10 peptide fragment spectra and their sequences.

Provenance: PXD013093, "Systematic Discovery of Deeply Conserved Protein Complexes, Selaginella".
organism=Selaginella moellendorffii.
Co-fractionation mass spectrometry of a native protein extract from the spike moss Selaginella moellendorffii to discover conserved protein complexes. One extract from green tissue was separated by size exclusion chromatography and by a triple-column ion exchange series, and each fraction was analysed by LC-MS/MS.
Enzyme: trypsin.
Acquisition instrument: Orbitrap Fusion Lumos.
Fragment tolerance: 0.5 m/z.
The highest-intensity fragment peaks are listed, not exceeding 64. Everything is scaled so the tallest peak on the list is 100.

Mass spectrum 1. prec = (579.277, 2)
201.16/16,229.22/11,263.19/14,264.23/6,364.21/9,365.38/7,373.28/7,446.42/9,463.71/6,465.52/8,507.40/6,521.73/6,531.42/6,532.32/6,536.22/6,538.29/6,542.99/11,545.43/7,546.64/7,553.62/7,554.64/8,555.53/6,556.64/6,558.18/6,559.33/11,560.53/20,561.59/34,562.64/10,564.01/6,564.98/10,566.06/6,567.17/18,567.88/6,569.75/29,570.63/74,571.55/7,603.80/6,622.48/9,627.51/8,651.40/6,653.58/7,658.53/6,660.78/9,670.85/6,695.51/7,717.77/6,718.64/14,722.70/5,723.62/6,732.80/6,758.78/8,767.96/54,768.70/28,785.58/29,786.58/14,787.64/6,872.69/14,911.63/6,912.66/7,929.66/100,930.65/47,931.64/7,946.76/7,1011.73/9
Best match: DLGSYDNFVK (99%)
PTMs: none
Theoretical neutral mass: 1156.5401 Da
Residues whose order the peaks leave open: D1-L2, N7-V9
Fragment annotation:
929.66 → y8
570.63 → prec-18^2
930.65 → y8 13C
785.58 → y6
201.16 → a2
786.58 → y6 13C
872.69 → y7
229.22 → b2
1011.73 → b9
622.48 → y5
465.52 → y8^2
373.28 → b4
651.40 → b6
507.40 → y4
536.22 → b5
911.63 → y8-18

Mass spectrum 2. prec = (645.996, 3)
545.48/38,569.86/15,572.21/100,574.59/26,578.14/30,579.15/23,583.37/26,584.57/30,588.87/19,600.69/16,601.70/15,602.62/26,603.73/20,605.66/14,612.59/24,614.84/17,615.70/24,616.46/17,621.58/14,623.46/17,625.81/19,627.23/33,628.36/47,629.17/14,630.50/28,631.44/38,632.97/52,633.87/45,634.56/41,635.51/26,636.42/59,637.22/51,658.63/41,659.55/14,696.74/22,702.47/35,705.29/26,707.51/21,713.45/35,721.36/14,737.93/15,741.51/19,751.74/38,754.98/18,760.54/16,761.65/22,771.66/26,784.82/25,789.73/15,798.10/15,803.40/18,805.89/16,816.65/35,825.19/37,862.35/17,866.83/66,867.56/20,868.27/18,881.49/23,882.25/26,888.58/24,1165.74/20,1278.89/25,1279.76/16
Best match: FSSEQGATLDEIIQELR (90%)
PTMs: none
Theoretical neutral mass: 1934.9585 Da
Residues whose order the peaks leave open: F1-G6, T8-E11
Fragment annotation:
636.42 → b6
658.63 → y5
751.74 → b14-18^2
545.48 → y4
825.19 → b15^2
583.37 → b11^2
771.66 → y6
574.59 → b11-18^2
1278.89 → b12
615.70 → y10^2
881.49 → b16^2
696.74 → b13^2
707.51 → b7
1165.74 → b11
1279.76 → b12 13C
760.54 → b14^2
659.55 → y5 13C

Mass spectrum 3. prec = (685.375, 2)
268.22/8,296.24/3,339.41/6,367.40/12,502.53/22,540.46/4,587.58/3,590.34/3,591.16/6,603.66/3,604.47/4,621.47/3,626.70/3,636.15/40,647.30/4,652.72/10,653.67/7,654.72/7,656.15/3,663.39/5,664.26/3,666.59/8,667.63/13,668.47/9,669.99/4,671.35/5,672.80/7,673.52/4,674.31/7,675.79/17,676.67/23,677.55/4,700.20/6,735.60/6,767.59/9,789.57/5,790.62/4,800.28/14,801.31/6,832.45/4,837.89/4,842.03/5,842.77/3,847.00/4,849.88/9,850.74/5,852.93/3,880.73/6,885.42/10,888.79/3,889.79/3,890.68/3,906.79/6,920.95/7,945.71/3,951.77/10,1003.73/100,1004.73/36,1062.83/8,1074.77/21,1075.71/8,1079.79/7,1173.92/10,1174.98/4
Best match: VPVAPPSTMTIEK (99%)
PTMs: none
Theoretical neutral mass: 1368.7323 Da
Protein match: 3-dehydroquinate synthase (SELMODRAFT_118982, D8SK29)
Residues whose order the peaks leave open: P5-T8, T10-K13
Fragment annotation:
1003.73 → y9
636.15 → y12^2
1004.73 → y9 13C
676.67 → prec-18^2
502.53 → y9^2
1074.77 → y10
367.40 → b4
1173.92 → y11
1075.71 → y10 13C
339.41 → a4
880.73 → b9
604.47 → y5-17
1174.98 → y11 13C
296.24 → b3
621.47 → y5
587.58 → y11^2

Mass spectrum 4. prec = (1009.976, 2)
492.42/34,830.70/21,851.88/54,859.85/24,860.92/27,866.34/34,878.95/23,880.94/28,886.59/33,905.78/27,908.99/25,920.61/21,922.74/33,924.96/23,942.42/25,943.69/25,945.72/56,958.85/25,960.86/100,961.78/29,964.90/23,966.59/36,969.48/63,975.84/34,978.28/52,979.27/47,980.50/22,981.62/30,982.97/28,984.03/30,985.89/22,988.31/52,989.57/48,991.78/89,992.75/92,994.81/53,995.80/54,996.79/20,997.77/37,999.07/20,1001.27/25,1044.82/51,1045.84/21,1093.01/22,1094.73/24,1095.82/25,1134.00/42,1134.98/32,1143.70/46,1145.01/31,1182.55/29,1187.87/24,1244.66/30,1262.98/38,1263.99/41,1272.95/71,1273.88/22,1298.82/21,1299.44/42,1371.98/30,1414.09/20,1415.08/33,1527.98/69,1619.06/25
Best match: VPGFGSTETMEYLDPTFK (90%)
PTMs: none
Theoretical neutral mass: 2017.9343 Da
Residues whose order the peaks leave open: P2-F4, G5-E8, M10-D14, P15-K18
Fragment annotation:
960.86 → y17^2
1527.98 → b14
989.57 → b10-18
1143.70 → y9
492.42 → y4
1244.66 → y10
1001.27 → prec-18^2
1619.06 → y14

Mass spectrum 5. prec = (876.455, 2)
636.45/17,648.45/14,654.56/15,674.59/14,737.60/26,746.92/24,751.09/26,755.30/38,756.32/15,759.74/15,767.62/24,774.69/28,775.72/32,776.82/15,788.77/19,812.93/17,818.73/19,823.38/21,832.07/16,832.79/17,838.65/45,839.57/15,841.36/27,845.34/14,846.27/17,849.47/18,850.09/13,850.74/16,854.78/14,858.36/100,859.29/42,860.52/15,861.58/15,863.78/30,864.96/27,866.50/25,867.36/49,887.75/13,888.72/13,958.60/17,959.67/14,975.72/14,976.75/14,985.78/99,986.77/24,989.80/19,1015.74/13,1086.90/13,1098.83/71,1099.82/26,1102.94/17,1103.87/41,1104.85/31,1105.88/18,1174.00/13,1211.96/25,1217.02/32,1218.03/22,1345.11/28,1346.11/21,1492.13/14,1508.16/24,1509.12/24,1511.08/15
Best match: APEDQLLFTTFIGGSR (90%)
PTMs: none
Theoretical neutral mass: 1750.8890 Da
Residues whose order the peaks leave open: P2-Q5, T10-R16
Fragment annotation:
985.78 → y9
1098.83 → y10
867.36 → prec-18^2
838.65 → y8
841.36 → y15^2
737.60 → y7
1099.82 → y10 13C
1211.96 → y11
767.62 → b7
986.77 → y9 13C
636.45 → b6-18 or y6
654.56 → b6
839.57 → y8 13C
1015.74 → b9

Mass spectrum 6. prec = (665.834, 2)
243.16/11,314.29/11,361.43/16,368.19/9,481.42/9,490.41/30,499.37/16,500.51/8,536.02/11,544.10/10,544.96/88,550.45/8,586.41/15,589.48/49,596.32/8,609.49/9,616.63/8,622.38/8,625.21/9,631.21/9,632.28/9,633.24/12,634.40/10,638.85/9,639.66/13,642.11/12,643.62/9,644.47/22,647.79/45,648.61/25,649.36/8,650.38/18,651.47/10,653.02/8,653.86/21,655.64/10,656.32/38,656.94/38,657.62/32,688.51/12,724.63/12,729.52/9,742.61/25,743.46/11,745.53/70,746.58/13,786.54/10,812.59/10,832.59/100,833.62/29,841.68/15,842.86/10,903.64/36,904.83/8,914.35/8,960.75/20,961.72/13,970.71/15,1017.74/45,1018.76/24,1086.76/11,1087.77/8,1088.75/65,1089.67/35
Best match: LEAGGASGVVEADR (99%)
PTMs: none
Theoretical neutral mass: 1329.6525 Da
Residues whose order the peaks leave open: A12-R14
Fragment annotation:
832.59 → y8
544.96 → y12^2
745.53 → y7
1088.75 → y12
589.48 → y5
1017.74 → y11
656.94 → prec-18^2
903.64 → y9
1089.67 → y12 13C
490.41 → y4
833.62 → y8 13C
742.61 → b9
1018.76 → y11 13C
960.75 → y10
499.37 → b6
361.43 → y3
586.41 → b7
841.68 → b10
970.71 → b11
961.72 → y10 13C
746.58 → y7 13C
724.63 → b9-18
688.51 → y6
314.29 → b3
243.16 → b2
743.46 → b9 13C
842.86 → b10 13C
481.42 → b6-18
609.49 → y13^2
643.62 → b8
904.83 → y9 13C

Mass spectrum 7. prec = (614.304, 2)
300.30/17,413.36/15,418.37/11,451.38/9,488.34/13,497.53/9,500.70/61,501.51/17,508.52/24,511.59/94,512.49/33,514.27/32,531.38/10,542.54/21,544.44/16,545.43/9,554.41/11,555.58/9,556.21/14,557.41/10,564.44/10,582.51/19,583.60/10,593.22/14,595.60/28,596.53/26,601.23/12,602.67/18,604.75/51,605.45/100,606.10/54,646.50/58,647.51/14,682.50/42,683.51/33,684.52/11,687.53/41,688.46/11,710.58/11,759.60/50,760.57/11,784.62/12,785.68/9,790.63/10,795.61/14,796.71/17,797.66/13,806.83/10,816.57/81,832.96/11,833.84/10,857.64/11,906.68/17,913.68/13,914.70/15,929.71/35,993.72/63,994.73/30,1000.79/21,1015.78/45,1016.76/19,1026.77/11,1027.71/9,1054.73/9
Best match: YASFIDLQDR (99%)
PTMs: none
Theoretical neutral mass: 1226.5932 Da
Residues whose order the peaks leave open: Y1-A2, Q8-R10
Fragment annotation:
605.45 → prec-18^2
993.72 → y8
646.50 → y5
759.60 → y6
994.73 → y8 13C
582.51 → b5
906.68 → y7
647.51 → y5 13C
418.37 → y3
760.57 → y6 13C
531.38 → y4
564.44 → b5-18
451.38 → b4-18
497.53 → y8^2

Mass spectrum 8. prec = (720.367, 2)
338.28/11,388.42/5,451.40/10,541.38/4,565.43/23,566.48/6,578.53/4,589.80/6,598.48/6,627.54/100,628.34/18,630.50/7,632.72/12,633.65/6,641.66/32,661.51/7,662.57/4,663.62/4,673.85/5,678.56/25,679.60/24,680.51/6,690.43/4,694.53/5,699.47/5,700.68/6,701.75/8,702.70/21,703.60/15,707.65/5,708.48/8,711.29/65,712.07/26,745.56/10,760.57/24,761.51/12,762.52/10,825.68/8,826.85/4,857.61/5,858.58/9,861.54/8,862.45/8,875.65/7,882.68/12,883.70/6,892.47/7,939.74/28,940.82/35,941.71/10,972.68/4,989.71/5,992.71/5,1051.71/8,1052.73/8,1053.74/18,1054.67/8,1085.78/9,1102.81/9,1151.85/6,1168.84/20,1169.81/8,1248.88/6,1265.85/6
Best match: SALDNGGFLNLYR (99%)
PTMs: none
Theoretical neutral mass: 1438.7205 Da
Residues whose order the peaks leave open: S1-A2
Fragment annotation:
711.29 → prec-18^2
641.66 → y11^2
939.74 → y8
678.56 → y5
565.43 → y4
1168.84 → y10
1053.74 → y9
882.68 → y7
338.28 → y2
745.56 → b8-17
451.40 → y3
762.52 → b8
1085.78 → b11-17
858.58 → b9-17
1102.81 → b11
1054.67 → y9 13C
1169.81 → y10 13C
825.68 → y6
875.65 → b9
661.51 → y5-17
598.48 → b7-17
883.70 → y7 13C
1248.88 → b12-17
566.48 → y4 13C
1265.85 → b12
857.61 → b9-18
989.71 → b10
826.85 → y6 13C
972.68 → b10-17
541.38 → b6-17

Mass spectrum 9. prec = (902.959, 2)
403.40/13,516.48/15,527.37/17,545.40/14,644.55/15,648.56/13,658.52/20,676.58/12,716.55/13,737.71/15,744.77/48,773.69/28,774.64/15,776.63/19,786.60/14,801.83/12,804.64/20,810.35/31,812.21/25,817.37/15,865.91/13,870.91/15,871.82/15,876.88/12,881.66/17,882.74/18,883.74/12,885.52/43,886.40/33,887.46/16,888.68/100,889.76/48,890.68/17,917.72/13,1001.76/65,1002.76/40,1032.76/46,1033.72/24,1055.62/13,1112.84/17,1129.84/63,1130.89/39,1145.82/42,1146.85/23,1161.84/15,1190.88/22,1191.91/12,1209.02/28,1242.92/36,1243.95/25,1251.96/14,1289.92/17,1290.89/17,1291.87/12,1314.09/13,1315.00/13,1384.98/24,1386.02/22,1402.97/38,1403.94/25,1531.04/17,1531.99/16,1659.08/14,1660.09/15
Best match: SVMSSALQIDEQLQQK (99%)
PTMs: none
Theoretical neutral mass: 1803.9037 Da
Residues whose order the peaks leave open: S1-V2, S4-A6
Fragment annotation:
888.68 → y7
1001.76 → y8
1129.84 → y9
744.77 → y13^2
889.76 → y7 13C
1032.76 → b10
1002.76 → y8 13C
1130.89 → y9 13C
1402.97 → b13
1242.92 → y10
810.35 → y14^2
773.69 → y6
1243.95 → y10 13C
1403.94 → b13 13C
1033.72 → b10 13C
1384.98 → b13-18
1386.02 → b13-18 13C
804.64 → b8
658.52 → b7-18
776.63 → a8
1290.89 → b12 13C
1289.92 → b12
1531.04 → b14
1531.99 → b14 13C
774.64 → y6 13C
516.48 → y4
1161.84 → b11
644.55 → y5
1660.09 → b15 13C
786.60 → b8-18
1659.08 → b15
545.40 → b6-18
917.72 → b9
403.40 → y3
648.56 → a7
676.58 → b7

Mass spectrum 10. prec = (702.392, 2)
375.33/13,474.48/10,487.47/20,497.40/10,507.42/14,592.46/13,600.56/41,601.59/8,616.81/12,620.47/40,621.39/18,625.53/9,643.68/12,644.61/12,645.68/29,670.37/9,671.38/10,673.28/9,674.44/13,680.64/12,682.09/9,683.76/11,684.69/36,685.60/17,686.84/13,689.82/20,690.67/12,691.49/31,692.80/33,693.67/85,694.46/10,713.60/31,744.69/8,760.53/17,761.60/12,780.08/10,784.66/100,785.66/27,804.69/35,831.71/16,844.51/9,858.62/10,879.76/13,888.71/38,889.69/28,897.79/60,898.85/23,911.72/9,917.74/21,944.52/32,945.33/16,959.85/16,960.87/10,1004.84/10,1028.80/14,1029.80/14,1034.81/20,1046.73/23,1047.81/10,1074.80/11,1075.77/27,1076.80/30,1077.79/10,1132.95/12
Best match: GGGPTHLAILSQPR (99%)
PTMs: none
Theoretical neutral mass: 1402.7681 Da
Residues whose order the peaks leave open: G3-T5, Q12-R14
Fragment annotation:
784.66 → y7
693.67 → prec-18^2
897.79 → y8
600.56 → y5
620.47 → b7
804.69 → b9
713.60 → y6
691.49 → b8
645.68 → y12^2
785.66 → y7 13C
898.85 → y8 13C
917.74 → b10
487.47 → y4
1034.81 → y9
621.39 → b7 13C
507.42 → b6
879.76 → y8-18
1004.84 → b11
601.59 → y5 13C